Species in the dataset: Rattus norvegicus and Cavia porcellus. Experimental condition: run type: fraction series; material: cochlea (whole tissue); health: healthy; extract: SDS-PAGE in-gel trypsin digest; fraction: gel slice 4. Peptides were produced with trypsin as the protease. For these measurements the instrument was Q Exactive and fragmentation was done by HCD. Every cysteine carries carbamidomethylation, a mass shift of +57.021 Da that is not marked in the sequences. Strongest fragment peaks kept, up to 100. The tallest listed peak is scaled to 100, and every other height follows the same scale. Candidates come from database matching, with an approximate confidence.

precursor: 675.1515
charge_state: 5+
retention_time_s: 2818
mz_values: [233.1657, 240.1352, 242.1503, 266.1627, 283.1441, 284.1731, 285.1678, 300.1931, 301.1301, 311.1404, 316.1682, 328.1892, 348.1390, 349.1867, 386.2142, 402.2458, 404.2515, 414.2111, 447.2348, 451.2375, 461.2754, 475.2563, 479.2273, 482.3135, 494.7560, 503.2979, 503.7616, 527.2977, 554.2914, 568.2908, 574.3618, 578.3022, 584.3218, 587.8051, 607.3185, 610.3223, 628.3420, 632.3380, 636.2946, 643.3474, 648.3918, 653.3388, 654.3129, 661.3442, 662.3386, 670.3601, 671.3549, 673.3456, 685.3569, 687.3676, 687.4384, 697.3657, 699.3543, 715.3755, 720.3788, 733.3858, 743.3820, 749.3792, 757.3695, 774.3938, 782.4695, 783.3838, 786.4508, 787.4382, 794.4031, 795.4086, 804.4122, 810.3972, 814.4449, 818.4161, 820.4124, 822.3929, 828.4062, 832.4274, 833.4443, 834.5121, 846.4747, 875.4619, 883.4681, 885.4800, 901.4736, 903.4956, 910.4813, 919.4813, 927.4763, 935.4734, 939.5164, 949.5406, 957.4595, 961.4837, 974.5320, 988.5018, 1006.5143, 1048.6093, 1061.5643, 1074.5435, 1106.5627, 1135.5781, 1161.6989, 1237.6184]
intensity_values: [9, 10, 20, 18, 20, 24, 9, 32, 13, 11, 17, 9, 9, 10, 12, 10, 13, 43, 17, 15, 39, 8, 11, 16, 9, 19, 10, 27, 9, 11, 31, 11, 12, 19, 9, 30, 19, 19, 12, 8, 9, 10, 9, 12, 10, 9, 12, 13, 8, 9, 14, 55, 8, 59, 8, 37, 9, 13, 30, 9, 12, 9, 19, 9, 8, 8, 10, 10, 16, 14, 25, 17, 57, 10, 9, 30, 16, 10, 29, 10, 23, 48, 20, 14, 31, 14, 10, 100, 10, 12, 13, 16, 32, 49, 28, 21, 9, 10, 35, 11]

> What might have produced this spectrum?
RQELTSVSVFVDHHLAPAFYFVAFYYHK
P(correct): 99%
Close rivals: none in contention

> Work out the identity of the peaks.
284.17 y2 | 447.23 y3 | 757.37 y5 | 828.41 y6 | 927.48 y7 | 1074.54 y8 | 1237.62 y9 | 285.17 b2 | 414.21 b3 | 527.30 b4 | 628.34 b5 | 715.38 b6 | 814.44 b7 | 901.47 b8 | 451.24 b8 2+ | 818.42 b14 2+ | 910.48 b16 2+ | 607.32 b16 3+ | 266.16 y2-H2O | 697.37 b6-H2O | 349.19 b6-H2O 2+ | 883.47 b8-H2O | 386.21 a3 | 786.45 a7 | 240.14 int(APA) | 316.17 int(PAF) | 479.23 int(PAFY)

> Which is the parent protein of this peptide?
Complement C4 (C4, P19069, Cavia porcellus), residues 522 to 549.